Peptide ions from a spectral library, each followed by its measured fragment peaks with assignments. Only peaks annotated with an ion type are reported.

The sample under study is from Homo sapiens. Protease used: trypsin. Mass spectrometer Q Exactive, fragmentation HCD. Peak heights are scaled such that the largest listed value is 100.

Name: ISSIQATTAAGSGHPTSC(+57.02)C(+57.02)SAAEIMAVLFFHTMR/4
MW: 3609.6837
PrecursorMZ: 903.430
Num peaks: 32
173.129 52 a2
175.120 14 y1
183.113 21 b2-H2O
200.104 11 int(QA)
201.088 11 int(AE)
201.124 36 b2
242.150 21 int(IQ)
270.146 100 b3-H2O
288.157 27 b3
306.161 8 y2
329.182 14 int(SIQ)
383.231 21 b4-H2O
407.209 27 y3
416.215 17 int(SSIQ)
476.250 13 y7++
527.246 10 y4-NH3
529.301 8 b5
544.269 37 y4
626.820 9 y10++
691.336 54 y5
838.405 90 y6
951.490 86 y7
1004.459 8 y28+++
1050.559 65 y8
1121.596 77 y9
1165.045 14 y20++
1252.635 77 y10
1334.103 8 y24++
1365.718 28 y11
1494.768 17 y12
1565.806 10 y13
1566.806 11 y13 M+1
Estimated confidence: high

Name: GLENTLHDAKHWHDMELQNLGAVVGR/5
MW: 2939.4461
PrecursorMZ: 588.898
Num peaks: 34
143.118 29 a2
158.093 4 y1-NH3
171.113 12 b2
175.120 10 y1
200.140 2 int(AK)
215.115 6 y2-NH3
215.643 2 y4++
228.135 8 int(NL)
232.141 11 y2
242.150 3 int(LQ)
243.110 4 int(QN)
314.183 6 y3-NH3
331.210 35 y3
356.193 2 int(LQN)
430.278 28 y4
501.316 22 y5
558.338 100 y6
611.302 2 b6-NH3
638.958 11 b16+++
671.423 5 y7
676.654 10 b17+++
719.339 8 b18+++
757.354 6 b19+++
757.688 9 b19+++ M+1
770.375 3 b13++
785.469 4 y8
827.892 3 b14++
880.414 3 b8
893.413 3 b15++
949.423 2 b16-NH3++
957.934 17 b16++
1014.477 14 b17++
1078.506 10 b18++
1135.527 3 b19++
Estimated confidence: high

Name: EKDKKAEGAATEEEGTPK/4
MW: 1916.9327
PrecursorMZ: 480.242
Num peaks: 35
129.067 5 int(GA)
129.103 62 y1-H2O
130.087 6 y1-NH3
147.113 15 y1
187.072 5 int(EG)
203.103 7 int(TE-CO)
213.088 9 int(TE-H2O)
226.155 19 y2-H2O
231.098 8 int(TE)
240.135 34 b2-H2O
241.083 21 int(EE-H2O)
244.131 5 int(KD)
244.166 100 y2
258.109 5 int(AEG)
258.146 9 b2
259.093 6 int(EE)
345.214 7 y3
355.162 14 b3-H2O
373.172 9 b3
384.225 43 y4-H2O
402.236 22 y4
470.250 22 b9-H2O++
483.260 7 b4-H2O
505.769 22 b10-H2O++
513.268 23 y5-H2O
514.774 9 b10++
531.279 37 y5
556.291 29 b11-H2O++
565.298 11 b11++
620.812 13 b12-H2O++
629.818 11 b12++
642.307 17 y6-H2O
660.321 39 y6
685.331 5 b13-H2O++
789.367 9 y7
Estimated confidence: high

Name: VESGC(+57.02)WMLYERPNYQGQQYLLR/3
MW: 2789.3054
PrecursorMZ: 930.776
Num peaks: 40
133.044 22 imm C(cam)
136.076 13 imm Y
159.092 23 imm W
175.120 30 y1
201.124 91 a2
218.060 5 int(GC(+57.02))
229.119 69 b2
288.203 5 y2
305.092 30 int(SGC(+57.02))
316.152 12 b3
318.127 5 int(WM)
319.124 9 int(C(+57.02)W-CO)
347.118 8 int(C(+57.02)W)
434.135 5 int(ESGC(+57.02))
449.217 9 int(YER)
478.158 6 int(C(+57.02)WM)
491.170 7 int(SGC(+57.02)W)
533.202 6 b5
564.355 5 y4
692.410 6 y5
759.900 5 y12-NH3++
768.409 35 y12++
832.931 31 y13++
877.493 20 y7
914.462 91 y14++
962.488 9 y15-NH3++
971.004 100 y15++
1005.553 9 y8
1027.514 5 y16-H2O++
1036.527 99 y16++
1121.058 6 y17-NH3++
1129.566 73 y17++
1168.614 6 y9
1209.584 18 y18++
1238.101 29 y19++
1273.104 8 y20-NH3++
1281.618 88 y20++
1337.133 6 y21-H2O++
1346.135 15 y21++
1379.708 29 y11
Estimated confidence: high